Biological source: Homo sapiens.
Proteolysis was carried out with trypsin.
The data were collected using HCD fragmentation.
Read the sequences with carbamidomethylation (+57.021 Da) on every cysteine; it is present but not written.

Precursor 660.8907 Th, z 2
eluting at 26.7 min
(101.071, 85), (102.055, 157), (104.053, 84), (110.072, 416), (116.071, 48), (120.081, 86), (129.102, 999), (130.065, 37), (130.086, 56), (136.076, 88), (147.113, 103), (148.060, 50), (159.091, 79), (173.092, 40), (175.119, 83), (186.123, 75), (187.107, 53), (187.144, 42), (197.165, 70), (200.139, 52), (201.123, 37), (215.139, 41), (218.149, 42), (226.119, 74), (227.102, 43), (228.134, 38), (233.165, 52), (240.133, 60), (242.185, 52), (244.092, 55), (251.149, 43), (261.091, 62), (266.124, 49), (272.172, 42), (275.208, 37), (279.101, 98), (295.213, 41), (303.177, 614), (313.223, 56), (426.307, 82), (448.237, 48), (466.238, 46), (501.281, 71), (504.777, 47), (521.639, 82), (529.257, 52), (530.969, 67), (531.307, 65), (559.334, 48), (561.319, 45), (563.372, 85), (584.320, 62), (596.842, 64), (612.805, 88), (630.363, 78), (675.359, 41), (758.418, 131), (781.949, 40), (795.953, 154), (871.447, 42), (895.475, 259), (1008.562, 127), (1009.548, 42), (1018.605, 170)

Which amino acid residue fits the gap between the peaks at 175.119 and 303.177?
The observed gap, 128.058, agrees with the residue mass of glutamine (Q), 128.059.

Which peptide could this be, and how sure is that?
1. KAILHQLVDQR, firm, 99%

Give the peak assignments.
175.119 y1 +R | 303.177 y2 +Q | 630.363 y5 +LVD | 758.418 y6 +Q | 895.475 y7 +H | 448.237 y7++ | 1008.562 y8 +L | 504.777 y8++ | 561.319 y9++ +I | 596.842 y10++ +A | 200.139 b2 +KA | 313.223 b3 +I | 426.307 b4 +L | 563.372 b5 +H | 1018.605 b9 | 295.213 b3-H2O | 101.071 imm Q | 110.072 imm H

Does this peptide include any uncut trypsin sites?
1 altogether: after K1.

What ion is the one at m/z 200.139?
That peak, m/z 200.139, is b2: the first 2 residues (KA), charge 1+.

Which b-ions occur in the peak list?
b2, b3, b4, b5 and b9.